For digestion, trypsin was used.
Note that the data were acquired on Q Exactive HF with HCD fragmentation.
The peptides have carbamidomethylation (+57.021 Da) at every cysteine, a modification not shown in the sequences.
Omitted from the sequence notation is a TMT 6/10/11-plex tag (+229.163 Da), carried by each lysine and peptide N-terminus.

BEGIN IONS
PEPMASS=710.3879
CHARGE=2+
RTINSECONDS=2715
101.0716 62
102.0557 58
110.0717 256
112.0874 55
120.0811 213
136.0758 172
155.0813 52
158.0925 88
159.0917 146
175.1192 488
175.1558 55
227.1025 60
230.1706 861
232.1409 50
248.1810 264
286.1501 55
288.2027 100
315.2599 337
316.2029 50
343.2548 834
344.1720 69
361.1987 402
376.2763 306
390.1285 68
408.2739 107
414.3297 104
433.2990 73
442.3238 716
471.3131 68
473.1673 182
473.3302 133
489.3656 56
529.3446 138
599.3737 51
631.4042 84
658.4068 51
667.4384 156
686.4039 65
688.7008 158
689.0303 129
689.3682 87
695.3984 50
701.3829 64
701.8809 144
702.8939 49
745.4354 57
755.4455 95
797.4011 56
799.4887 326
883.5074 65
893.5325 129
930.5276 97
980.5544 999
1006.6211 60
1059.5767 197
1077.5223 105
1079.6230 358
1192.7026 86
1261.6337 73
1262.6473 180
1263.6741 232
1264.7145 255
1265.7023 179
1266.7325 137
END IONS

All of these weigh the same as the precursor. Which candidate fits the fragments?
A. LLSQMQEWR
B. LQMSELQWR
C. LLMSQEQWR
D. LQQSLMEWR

LQQSLMEWR, candidate D. Matched b and y ions: 6 for A, 6 for B, 5 for C and 10 for D.

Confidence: secure
Assigned peaks: imm. Q (101.07), imm. E (102.06), imm. R-NH3 (112.09), y(1)-NH3 (158.09), imm. W (159.09), y(1) (175.12), intact tag (230.17), a(1) (315.26), b(1) (343.25), y(2)-NH3 (344.17), y(2) (361.20), b(2) (471.31), b(3) (599.37), a(4) (658.41), b(4) (686.40), precursor-H2O^2+ (701.38), b(5) (799.49), b(6) (930.53), b(7) (1059.58), y(8) (1077.52)